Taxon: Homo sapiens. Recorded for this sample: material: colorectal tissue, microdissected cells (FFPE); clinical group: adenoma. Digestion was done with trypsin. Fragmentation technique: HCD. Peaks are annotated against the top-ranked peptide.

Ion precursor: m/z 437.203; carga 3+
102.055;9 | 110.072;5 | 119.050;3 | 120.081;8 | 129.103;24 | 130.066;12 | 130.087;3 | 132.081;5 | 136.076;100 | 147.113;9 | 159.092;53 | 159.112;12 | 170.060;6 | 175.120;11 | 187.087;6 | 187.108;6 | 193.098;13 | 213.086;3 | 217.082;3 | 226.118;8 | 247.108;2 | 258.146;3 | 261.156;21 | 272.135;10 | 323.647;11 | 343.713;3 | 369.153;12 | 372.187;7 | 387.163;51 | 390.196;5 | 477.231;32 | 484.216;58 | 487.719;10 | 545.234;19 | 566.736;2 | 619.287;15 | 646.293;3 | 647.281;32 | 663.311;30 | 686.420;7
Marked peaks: imm Y (136.076), b4 (484.216), imm W (159.092), b3 (387.163), b5 (647.281), y4 (477.231), y5 (663.311), y1-H2O (129.103), y2 (261.156), a5 (619.287), b3-H2O (369.153), y5-NH3++ (323.647), b2 (272.135), y1 (147.113), imm E (102.055), y3-H2O (372.187), y3-NH3++ (187.087), y3 (390.196), internal SE (217.082), y1-NH3 (130.087), internal DP (213.086)
Best candidate: RDDPYWSENK
Estimated confidence: 90%
Modified residues: none; Elemental formula: C57H80N16O20; Explained intensity: 78%; Bonds covered: 8 of 9; From protein: SAFB-like transcription modulator (SLTM, Q9NWH9); Protein positions: 736-745; Organism: Homo sapiens; Stretches of unproven order: R1-D2